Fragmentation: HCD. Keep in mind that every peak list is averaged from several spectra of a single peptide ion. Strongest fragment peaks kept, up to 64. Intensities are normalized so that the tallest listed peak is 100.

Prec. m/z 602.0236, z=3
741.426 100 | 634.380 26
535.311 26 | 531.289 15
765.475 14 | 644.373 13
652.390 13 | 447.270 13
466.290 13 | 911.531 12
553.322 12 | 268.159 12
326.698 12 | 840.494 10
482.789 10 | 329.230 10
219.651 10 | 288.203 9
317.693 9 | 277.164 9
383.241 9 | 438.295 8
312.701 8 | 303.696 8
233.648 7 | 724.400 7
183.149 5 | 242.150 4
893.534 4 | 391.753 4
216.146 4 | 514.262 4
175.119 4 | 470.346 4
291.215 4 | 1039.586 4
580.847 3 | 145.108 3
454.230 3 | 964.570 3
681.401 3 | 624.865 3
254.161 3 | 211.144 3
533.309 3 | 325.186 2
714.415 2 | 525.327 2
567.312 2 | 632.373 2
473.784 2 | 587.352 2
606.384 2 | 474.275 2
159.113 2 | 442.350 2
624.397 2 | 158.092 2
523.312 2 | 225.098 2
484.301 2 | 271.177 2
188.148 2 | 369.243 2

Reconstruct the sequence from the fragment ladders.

Precursor neutral mass is 1803.049 Da (m/z 602.0236, charge state 3+).

In the y series, reading runs from the C-terminus and begins at water plus a proton (19.018):
y1 175.119: +156.101 = R
y2 288.203: +113.084 = L/I
y4 531.289: +243.086 = a gap, perhaps D + Q, or E + N, or G + W
y5 644.373: +113.084 = L/I
y6 741.426: +97.053 = P
y7 840.494: +99.068 = V
y8 911.531: +71.037 = A
y9 1039.586: +128.055 = Q
Between the last y ion and the whole peptide (MH+): 764.47 = a stretch of undetermined residues

b ions, from the N-terminus, starting at a proton (1.007):
b1 216.146: +215.139 = A with the terminal +144.10
b2 329.230: +113.084 = L/I
b3 466.290: +137.060 = H
b4 553.322: +87.032 = S
b5 652.390: +99.068 = V
b6 765.475: +113.085 = L/I
b7 893.534: +128.059 = Q
b8 964.570: +71.036 = A

Together the steps give [iTRAQ4plex]-ALHSVLQAVPL(243.086 Da)LR, with each open stretch written as its mass. Any L could be I.

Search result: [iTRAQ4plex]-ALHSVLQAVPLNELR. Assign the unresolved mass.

243.086: NE, 243.086 by calculation
Peptide mass: 1803.049 Da (calculated).

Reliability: 99%
Annotation: 741.43 y(6); 634.38 b(5)-H2O; 535.31 b(4)-H2O; 531.29 y(4); 765.48 b(6); 644.37 y(5); 652.39 b(5); 447.27 b(7)(2+); 466.29 b(3); 911.53 y(8); 553.32 b(4); 268.16 b(4)-H2O(2+); 326.70 b(5)(2+); 840.49 y(7); 482.79 b(8)(2+); 329.23 b(2); 288.20 y(2); 317.69 b(5)-H2O(2+); 277.16 b(4)(2+); 383.24 b(6)(2+); 438.30 a(3); 233.65 b(3)(2+); 724.40 y(6)-NH3; 183.15 int(PL-CO); 242.15 int(LQ); 893.53 b(7); 216.15 b(1); 514.26 y(4)-NH3; 175.12 y(1); 1039.59 y(9); 580.85 b(10)(2+); 145.11 whole tag; 454.23 int(PLNE); 964.57 b(8); 211.14 int(PL); 325.19 int(PLN); 525.33 a(4); 567.31 int(PLNEL); 473.78 b(8)-H2O(2+); 474.28 b(8)-NH3(2+); 624.40 a(5); 158.09 y(1)-NH3; 225.10 int(HS); 271.18 y(2)-NH3